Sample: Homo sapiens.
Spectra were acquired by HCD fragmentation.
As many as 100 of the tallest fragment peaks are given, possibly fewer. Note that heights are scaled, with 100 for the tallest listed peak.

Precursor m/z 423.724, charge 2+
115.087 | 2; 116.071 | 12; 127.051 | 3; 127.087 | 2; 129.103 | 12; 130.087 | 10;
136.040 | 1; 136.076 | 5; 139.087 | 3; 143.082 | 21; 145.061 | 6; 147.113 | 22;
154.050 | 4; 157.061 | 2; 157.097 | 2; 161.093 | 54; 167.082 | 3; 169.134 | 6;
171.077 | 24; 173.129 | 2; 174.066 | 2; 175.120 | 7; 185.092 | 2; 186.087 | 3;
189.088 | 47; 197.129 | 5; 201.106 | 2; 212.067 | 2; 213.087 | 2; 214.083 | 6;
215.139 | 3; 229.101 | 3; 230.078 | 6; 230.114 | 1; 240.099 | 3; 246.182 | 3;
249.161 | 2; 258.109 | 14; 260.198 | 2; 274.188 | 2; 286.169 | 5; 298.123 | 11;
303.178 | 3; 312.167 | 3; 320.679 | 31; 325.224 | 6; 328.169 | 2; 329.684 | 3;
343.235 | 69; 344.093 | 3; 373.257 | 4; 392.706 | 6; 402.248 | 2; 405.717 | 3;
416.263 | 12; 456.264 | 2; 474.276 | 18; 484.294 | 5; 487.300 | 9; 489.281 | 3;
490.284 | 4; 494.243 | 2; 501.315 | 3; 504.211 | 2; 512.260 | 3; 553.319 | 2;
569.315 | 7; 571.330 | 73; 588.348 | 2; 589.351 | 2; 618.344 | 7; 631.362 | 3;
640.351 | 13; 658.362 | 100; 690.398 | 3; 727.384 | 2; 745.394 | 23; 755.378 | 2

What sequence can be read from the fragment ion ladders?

With a charge of 2+, the precursor at m/z 423.724 amounts to 845.433 Da as a neutral molecule.

y series read C-terminus first; origin at water plus a proton (19.018):
y1 147.113: +128.095 = K
y2 246.182: +99.069 = V
y3 343.235: +97.053 = P
y4 474.276: +131.041 = M
y5 571.330: +97.054 = P
y6 658.362: +87.032 = S
y7 745.394: +87.032 = S
Delta mass, final y ion to intact peptide (MH+): 101.05 = T

Beginning at a proton (1.007), read the b ions from the N-terminus:
b2 189.088: +188.081 = tentatively G + M, or S + T, order unknown
b ion 504.211: +315.123 = tentatively E + W, order unknown
Delta (MH+ - H2O - last b): 324.22 = an unresolved gap

The matched peptide is TSSPMPVK, calculated mass 845.432 Da.

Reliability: 99%
Explained peaks: 129.103 is y1-H2O, 130.087 is y1-NH3, 147.113 is y1, 157.097 is SP-CO internal, 161.093 is a2, 167.082 is SP-H2O internal, 169.134 is PV-CO internal, 171.077 is b2-H2O, 185.092 is SP internal, 189.088 is b2, 197.129 is PV internal, 201.106 is PM-CO internal, 229.101 is PM internal, 246.182 is y2, 258.109 is b3-H2O, 286.169 is y5^2, 320.679 is y6-H2O^2, 325.224 is y3-H2O, 328.169 is MPV internal, 329.684 is y6^2, 343.235 is y3, 456.264 is y4-H2O, 474.276 is y4, 504.211 is b5, 571.330 is y5, 640.351 is y6-H2O, 658.362 is y6, 727.384 is y7-H2O, 745.394 is y7